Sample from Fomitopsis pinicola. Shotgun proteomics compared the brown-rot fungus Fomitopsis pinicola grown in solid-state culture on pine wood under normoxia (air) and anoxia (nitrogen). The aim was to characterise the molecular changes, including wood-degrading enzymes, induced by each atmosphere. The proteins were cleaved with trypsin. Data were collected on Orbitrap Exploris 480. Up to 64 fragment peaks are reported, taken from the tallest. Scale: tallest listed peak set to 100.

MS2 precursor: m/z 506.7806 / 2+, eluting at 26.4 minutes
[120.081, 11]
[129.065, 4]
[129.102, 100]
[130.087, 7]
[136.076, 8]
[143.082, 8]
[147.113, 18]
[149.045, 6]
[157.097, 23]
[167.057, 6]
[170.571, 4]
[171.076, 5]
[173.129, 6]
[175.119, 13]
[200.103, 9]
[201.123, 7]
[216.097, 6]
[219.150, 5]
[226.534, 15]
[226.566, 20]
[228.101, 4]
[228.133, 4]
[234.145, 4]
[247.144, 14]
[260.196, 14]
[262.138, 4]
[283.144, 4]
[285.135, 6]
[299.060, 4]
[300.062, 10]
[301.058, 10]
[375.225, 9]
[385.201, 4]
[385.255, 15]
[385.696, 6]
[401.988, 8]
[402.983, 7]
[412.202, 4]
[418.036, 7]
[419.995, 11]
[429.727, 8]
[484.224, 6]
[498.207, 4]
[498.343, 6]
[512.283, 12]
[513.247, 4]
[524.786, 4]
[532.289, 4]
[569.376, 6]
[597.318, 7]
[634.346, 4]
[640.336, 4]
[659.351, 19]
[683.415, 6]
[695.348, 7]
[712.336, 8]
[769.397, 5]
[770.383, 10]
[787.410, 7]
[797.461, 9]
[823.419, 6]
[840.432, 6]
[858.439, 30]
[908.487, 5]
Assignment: NTNNALPLR, probability 0.90
Modified residues: none
Elemental formula: C42H73N15O14
Mass error: +0.5 ppm
Protein match: Probable beta-glucosidase G (FOMPIDRAFT_98148, S8DUK8)
Location: 408-416
Peak identities: 175.119 y1, 216.097 b2, 385.255 y3, 498.343 y4, 569.376 y5, 683.415 y6, 797.461 y7
Probable second peptide in the scan: GVAQFHLDK, 2+, precursor 507.77. Ions: 147.113 y1, 157.097 b2, 228.133 b3, 262.138 y2, 375.225 y3, 512.283 y4, 659.351 y5, 787.410 y6, 858.439 y7